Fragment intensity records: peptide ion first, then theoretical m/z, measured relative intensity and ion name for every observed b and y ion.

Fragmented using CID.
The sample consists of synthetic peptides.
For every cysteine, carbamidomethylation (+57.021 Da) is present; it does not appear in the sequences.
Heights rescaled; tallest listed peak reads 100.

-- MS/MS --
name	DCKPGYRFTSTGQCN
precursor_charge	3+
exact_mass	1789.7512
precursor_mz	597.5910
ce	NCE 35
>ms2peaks
251.110	0.4 "b4 2+"
276.065	4.4 "b2"
293.091	13.3 "y2"
361.152	0.8 "b6 2+"
404.160	1.1 "b3"
421.150	1.2 "y3"
439.203	4.1 "b7 2+"
478.171	11.8 "y4"
501.213	1.5 "b4"
512.737	2.1 "b8 2+"
535.738	21.0 "y9 2+"
558.234	0.3 "b5"
563.261	15.6 "b9 2+"
579.219	12.4 "y5"
606.777	4.4 "b10 2+"
617.269	0.5 "y10 2+"
645.780	7.0 "y11 2+"
657.301	24.5 "b11 2+"
666.251	4.5 "y6"
685.812	6.1 "b12 2+"
694.307	6.4 "y12 2+"
721.297	0.6 "b6"
749.841	75.9 "b13 2+"
758.354	7.6 "y13 2+"
767.299	13.6 "y7"
829.856	100.0 "b14 2+"
838.369	1.0 "y14 2+"
877.398	0.1 "b7"
914.367	1.0 "y8"
1070.468	2.6 "y9"
1290.553	0.2 "y11"
1313.594	0.1 "b11"

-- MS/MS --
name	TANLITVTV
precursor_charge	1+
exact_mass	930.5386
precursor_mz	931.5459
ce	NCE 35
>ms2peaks
287.135	1.4 "b3"
318.202	0.1 "y3"
400.219	6.8 "b4"
419.250	0.4 "y4"
513.303	22.8 "b5"
532.334	2.3 "y5"
614.351	14.8 "b6"
645.418	1.4 "y6"
713.419	100.0 "b7"
759.461	1.5 "y7"
814.467	40.1 "b8"
830.498	0.1 "y8"

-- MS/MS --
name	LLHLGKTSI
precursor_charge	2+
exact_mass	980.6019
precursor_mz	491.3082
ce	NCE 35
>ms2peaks
219.134	1.7 "y2"
224.642	0.2 "y4 2+"
227.175	1.5 "b2"
239.163	0.1 "b4 2+"
253.153	0.2 "y5 2+"
309.695	0.2 "y6 2+"
320.182	1.3 "y3"
331.721	0.2 "b6 2+"
364.234	18.5 "b3"
378.224	100.0 "y7 2+"
382.245	1.0 "b7 2+"
425.761	10.1 "b8 2+"
434.766	17.4 "y8 2+"
448.277	1.5 "y4"
477.318	11.1 "b4"
505.298	18.3 "y5"
534.340	1.4 "b5"
618.382	18.5 "y6"
662.435	3.3 "b6"
755.441	9.4 "y7"
763.482	2.2 "b7"
850.515	3.7 "b8"
868.525	1.3 "y8"

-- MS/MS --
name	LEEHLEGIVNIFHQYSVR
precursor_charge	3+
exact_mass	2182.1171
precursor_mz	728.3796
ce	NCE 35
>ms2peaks
243.134	7.7 "b2"
255.121	1.2 "b4 2+"
262.645	0.5 "y4 2+"
274.187	2.3 "y2"
326.674	1.2 "y5 2+"
361.219	6.3 "y3"
372.177	2.8 "b3"
376.185	0.3 "b6 2+"
395.204	13.5 "y6 2+"
461.237	1.9 "b8 2+"
468.738	11.0 "y7 2+"
509.235	17.4 "b4"
524.283	20.2 "y4"
525.280	12.0 "y8 2+"
567.793	11.2 "b10 2+"
582.301	20.7 "y9 2+"
622.320	32.1 "b5"
624.335	11.0 "b11 2+"
631.836	24.7 "y10 2+"
652.341	39.3 "y5"
688.378	10.5 "y11 2+"
697.869	11.6 "b12 2+"
716.888	54.0 "y12 2+"
751.362	18.0 "b6"
766.399	14.2 "b13 2+"
781.410	57.5 "y13 2+"
789.400	57.5 "y6"
808.384	8.3 "b7"
830.428	16.8 "b14 2+"
837.952	100.0 "y14 2+"
906.481	52.6 "y15 2+"
911.960	5.8 "b15 2+"
921.468	20.5 "b8"
936.469	52.8 "y7"
955.476	6.1 "b16 2+"
971.003	37.8 "y16 2+"
1005.010	5.1 "b17 2+"
1020.536	13.3 "b9"
1035.524	6.2 "y17 2+"
1049.553	9.3 "y8"
1134.579	22.2 "b10"
1163.596	11.5 "y9"
1247.663	10.9 "b11"
1262.664	3.1 "y10"
1375.748	0.1 "y11"
1394.731	7.8 "b12"
1432.770	1.6 "y12"
1531.790	0.4 "b13"
1561.812	0.4 "y13"
1674.896	0.2 "y14"

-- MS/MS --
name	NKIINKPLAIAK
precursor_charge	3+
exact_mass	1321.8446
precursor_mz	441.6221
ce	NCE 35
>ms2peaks
147.113	3.5 "y1"
166.121	0.3 "y3 2+"
218.150	3.0 "y2"
235.160	0.2 "b4 2+"
243.145	21.9 "b2"
258.181	0.4 "y5 2+"
306.708	48.6 "y6 2+"
331.234	2.8 "y3"
356.229	21.9 "b3"
370.755	5.0 "y7 2+"
402.271	9.9 "y4"
404.756	1.7 "b7 2+"
427.777	9.5 "y8 2+"
461.298	0.6 "b8 2+"
469.313	17.0 "b4"
484.319	40.9 "y9 2+"
515.355	7.2 "y5"
540.861	100.0 "y10 2+"
553.358	1.5 "b10 2+"
583.356	6.1 "b5"
588.877	8.5 "b11 2+"
604.908	9.7 "y11 2+"
612.408	69.2 "y6"
711.451	14.1 "b6"
740.503	2.2 "y7"
808.504	0.2 "b7"
854.546	2.2 "y8"
967.630	0.4 "y9"
992.625	0.3 "b9"
1080.714	0.2 "y10"

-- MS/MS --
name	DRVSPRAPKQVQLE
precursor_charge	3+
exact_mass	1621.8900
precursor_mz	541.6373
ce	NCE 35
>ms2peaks
186.106	0.2 "b3 2+"
261.145	20.3 "y2"
272.135	1.6 "b2"
278.148	0.4 "b5 2+"
356.198	12.5 "b6 2+"
371.204	7.7 "b3"
389.203	2.4 "y3"
391.717	9.0 "b7 2+"
421.243	0.5 "y7 2+"
458.236	2.0 "b4"
488.271	3.0 "y4"
555.289	0.7 "b5"
568.320	33.0 "b10 2+"
583.338	1.1 "y10 2+"
616.330	14.3 "y5"
617.854	31.1 "b11 2+"
626.854	11.5 "y11 2+"
676.388	7.2 "y12 2+"
681.884	100.0 "b12 2+"
711.390	1.0 "b6"
738.426	46.7 "b13 2+"
744.425	0.1 "y6"
754.439	0.4 "y13 2+"
782.427	0.5 "b7"
841.478	1.3 "y7"
879.480	0.3 "b8"
912.515	1.6 "y8"
1007.574	0.1 "b9"
1135.633	0.1 "b10"
1234.702	0.1 "b11"

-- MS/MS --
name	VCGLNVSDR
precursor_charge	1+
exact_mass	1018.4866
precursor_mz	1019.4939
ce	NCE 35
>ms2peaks
290.146	1.8 "y2"
317.128	5.7 "b3"
377.178	2.9 "y3"
430.212	7.1 "b4"
476.246	24.3 "y4"
544.255	38.4 "b5"
590.289	13.3 "y5"
643.323	54.7 "b6"
703.373	16.2 "y6"
730.355	8.3 "b7"
760.395	100.0 "y7"
845.382	36.7 "b8"
920.425	13.3 "y8"

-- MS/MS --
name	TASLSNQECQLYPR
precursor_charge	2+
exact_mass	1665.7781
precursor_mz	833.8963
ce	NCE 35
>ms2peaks
260.124	1.3 "b3"
272.172	74.5 "y2"
373.208	3.5 "b4"
435.235	100.0 "y3"
460.240	2.6 "b5"
483.229	0.3 "y7 2+"
547.258	1.6 "y8 2+"
548.319	25.0 "y4"
574.283	4.1 "b6"
604.280	2.2 "y9 2+"
647.796	8.8 "y10 2+"
676.378	25.2 "y5"
702.342	7.1 "b7"
704.338	16.4 "y11 2+"
747.854	51.1 "y12 2+"
783.372	3.2 "y13 2+"
836.408	1.4 "y6"
965.451	43.8 "y7"
991.415	4.4 "b9"
1093.510	24.5 "y8"
1119.474	8.3 "b10"
1207.552	39.0 "y9"
1232.558	51.2 "b11"
1294.584	42.4 "y10"
1395.621	79.8 "b12"
1407.669	1.6 "y11"
1492.674	3.0 "b13"
1494.701	2.3 "y12"

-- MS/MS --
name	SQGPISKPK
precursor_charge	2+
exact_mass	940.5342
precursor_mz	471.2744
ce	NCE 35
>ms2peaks
147.113	3.1 "y1"
216.098	29.3 "b2"
230.150	0.5 "y4 2+"
244.166	14.3 "y2"
273.119	9.4 "b3"
335.218	4.6 "y6 2+"
363.729	17.0 "y7 2+"
370.172	0.9 "b4"
372.261	6.4 "y3"
398.222	3.4 "b8 2+"
427.758	6.3 "y8 2+"
459.293	23.7 "y4"
483.256	6.7 "b5"
570.288	3.6 "b6"
572.377	4.6 "y5"
669.429	25.4 "y6"
698.383	5.1 "b7"
726.451	100.0 "y7"
795.436	3.8 "b8"
854.509	0.2 "y8"

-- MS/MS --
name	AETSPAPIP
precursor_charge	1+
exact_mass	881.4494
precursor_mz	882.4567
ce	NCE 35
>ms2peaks
302.135	0.4 "b3"
326.207	5.9 "y3"
389.167	0.4 "b4"
397.245	0.7 "y4"
486.219	3.1 "b5"
494.297	16.8 "y5"
557.257	8.7 "b6"
581.329	5.5 "y6"
654.309	0.7 "b7"
682.377	2.1 "y7"
767.393	100.0 "b8"
811.420	1.5 "y8"

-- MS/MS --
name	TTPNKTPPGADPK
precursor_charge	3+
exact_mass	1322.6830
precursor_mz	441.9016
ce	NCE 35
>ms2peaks
147.113	0.4 "y1"
180.100	0.1 "y3 2+"
203.103	16.3 "b2"
244.129	45.4 "y5 2+"
244.166	45.4 "y2"
292.656	0.1 "y6 2+"
322.174	0.9 "b6 2+"
341.182	11.8 "y7 2+"
370.701	2.8 "b7 2+"
391.706	0.4 "y8 2+"
414.198	0.4 "b4"
419.227	0.5 "b8 2+"
430.230	3.8 "y4"
447.738	0.1 "b9 2+"
455.753	0.1 "y9 2+"
483.256	0.1 "b10 2+"
487.251	0.7 "y5"
512.775	0.4 "y10 2+"
540.770	19.0 "b11 2+"
561.301	100.0 "y11 2+"
584.304	5.8 "y6"
589.296	0.1 "b12 2+"
611.825	0.2 "y12 2+"
643.341	5.7 "b6"
681.357	1.1 "y7"
740.394	0.1 "b7"
782.404	0.4 "y8"
837.446	0.1 "b8"
910.499	0.1 "y9"

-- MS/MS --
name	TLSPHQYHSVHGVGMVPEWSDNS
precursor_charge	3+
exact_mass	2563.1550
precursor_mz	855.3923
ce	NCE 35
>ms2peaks
302.171	1.5 "b3"
332.674	0.2 "b6 2+"
335.120	0.9 "y3"
399.224	0.6 "b4"
414.206	0.2 "b7 2+"
422.152	3.4 "y4"
526.251	0.7 "b9 2+"
536.283	0.6 "b5"
575.786	1.3 "b10 2+"
608.231	6.0 "y5"
644.315	3.1 "b11 2+"
664.341	1.4 "b6"
672.826	3.6 "b12 2+"
707.806	1.1 "y13 2+"
722.360	18.4 "b13 2+"
737.274	2.7 "y6"
750.871	6.4 "b14 2+"
757.341	1.6 "y14 2+"
816.391	48.2 "b15 2+"
834.326	67.7 "y7"
865.925	100.0 "b16 2+"
869.386	0.5 "y16 2+"
914.452	2.0 "b17 2+"
933.395	4.8 "y8"
950.918	0.9 "y17 2+"
964.464	3.0 "b8"
1064.435	2.0 "y9"
1121.457	1.6 "y10"
1132.003	7.2 "y20 2+"
1150.564	1.6 "b10"
1175.519	17.7 "y21 2+"
1220.525	0.4 "y11"
1232.061	0.2 "y22 2+"
1277.547	1.5 "y12"
1287.623	0.9 "b11"
1414.606	0.1 "y13"
1443.713	0.3 "b13"
1500.734	0.2 "b14"
1631.775	0.2 "b15"
1730.843	0.9 "b16"

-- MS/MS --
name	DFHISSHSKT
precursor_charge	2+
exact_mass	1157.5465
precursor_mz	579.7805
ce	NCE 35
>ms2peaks
248.160	6.0 "y2"
263.103	2.0 "b2"
335.193	4.1 "y3"
344.158	0.8 "b6 2+"
380.203	3.0 "y7 2+"
400.162	18.6 "b3"
412.688	1.6 "b7 2+"
448.733	30.8 "y8 2+"
456.204	3.9 "b8 2+"
472.251	7.3 "y4"
513.246	24.9 "b4"
520.251	85.8 "b9 2+"
522.267	100.0 "y9 2+"
559.283	23.3 "y5"
600.278	2.9 "b5"
646.315	23.8 "y6"
687.310	2.6 "b6"
759.400	20.0 "y7"
824.369	8.3 "b7"
896.458	5.8 "y8"
911.401	6.9 "b8"
1039.496	4.0 "b9"

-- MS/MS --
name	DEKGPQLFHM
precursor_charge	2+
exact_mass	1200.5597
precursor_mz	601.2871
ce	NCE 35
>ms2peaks
245.077	2.8 "b2"
264.127	0.1 "b5 2+"
287.117	18.8 "y2"
328.156	0.2 "b6 2+"
338.168	1.3 "y5 2+"
373.172	4.3 "b3"
384.698	0.4 "b7 2+"
386.694	0.7 "y6 2+"
415.205	0.8 "y7 2+"
430.193	11.5 "b4"
434.186	16.7 "y3"
458.232	0.5 "b8 2+"
479.252	71.5 "y8 2+"
526.762	62.5 "b9 2+"
527.246	62.5 "b5"
543.774	56.6 "y9 2+"
547.270	14.5 "y4"
655.305	6.3 "b6"
675.328	1.9 "y5"
768.389	12.0 "b7"
772.381	32.0 "y6"
829.403	100.0 "y7"
915.457	23.7 "b8"
957.497	7.6 "y8"
1052.516	2.3 "b9"
1086.540	0.1 "y9"